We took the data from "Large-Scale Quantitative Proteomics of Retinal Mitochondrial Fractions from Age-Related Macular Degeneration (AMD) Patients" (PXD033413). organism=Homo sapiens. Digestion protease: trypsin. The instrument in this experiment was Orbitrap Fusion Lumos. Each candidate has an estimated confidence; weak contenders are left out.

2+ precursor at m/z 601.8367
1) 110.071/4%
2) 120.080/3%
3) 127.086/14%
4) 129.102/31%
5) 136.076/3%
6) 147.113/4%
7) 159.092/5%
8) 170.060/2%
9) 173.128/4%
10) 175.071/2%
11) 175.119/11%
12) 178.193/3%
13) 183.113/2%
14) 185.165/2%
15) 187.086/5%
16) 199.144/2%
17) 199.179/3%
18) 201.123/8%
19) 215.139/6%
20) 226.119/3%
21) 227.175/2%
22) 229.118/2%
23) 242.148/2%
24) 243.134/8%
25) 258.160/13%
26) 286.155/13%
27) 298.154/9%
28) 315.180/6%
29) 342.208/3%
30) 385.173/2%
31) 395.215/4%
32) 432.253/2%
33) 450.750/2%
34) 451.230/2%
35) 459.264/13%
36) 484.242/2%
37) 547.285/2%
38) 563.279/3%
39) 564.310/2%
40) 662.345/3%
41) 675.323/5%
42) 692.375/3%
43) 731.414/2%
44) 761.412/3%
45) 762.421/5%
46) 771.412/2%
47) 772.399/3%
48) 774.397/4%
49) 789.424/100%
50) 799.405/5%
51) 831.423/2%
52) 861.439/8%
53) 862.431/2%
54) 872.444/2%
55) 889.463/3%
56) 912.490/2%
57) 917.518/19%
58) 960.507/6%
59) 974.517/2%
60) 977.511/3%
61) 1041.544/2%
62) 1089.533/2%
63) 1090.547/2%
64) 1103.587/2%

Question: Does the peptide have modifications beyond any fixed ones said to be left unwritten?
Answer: The answer is no.

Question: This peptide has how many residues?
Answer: Length: 9 residues.

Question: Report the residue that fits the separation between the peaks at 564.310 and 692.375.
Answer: The gap comes to 128.065. The residue that fits is glutamine (Q), residue mass 128.059.

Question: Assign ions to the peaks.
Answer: 175.119 is y1 +R; 451.230 is y3 +FE; 564.310 is y4 +L; 692.375 is y5 +Q; 789.424 is y6 +P; 395.215 is y6^2; 917.518 is y7 +K; 459.264 is y7^2; 1103.587 is y8 +W; 286.155 is b2 +VW; 547.285 is y4-17; 771.412 is y6-18; 772.399 is y6-17; 450.750 is y7-17^2; 258.160 is a2; 226.119 is int PQ; 242.148 is int QL; 315.180 is int WK; 120.080 is immonium F; 159.092 is immonium W

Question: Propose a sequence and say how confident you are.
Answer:
- VWKPQLFER, 99%
Probably co-isolated: NRPSSGSLIQVVTTEGR (3+), giving 563.279 is y5; 662.345 is y6; 761.412 is y7; 799.405 is b8; 912.490 is b9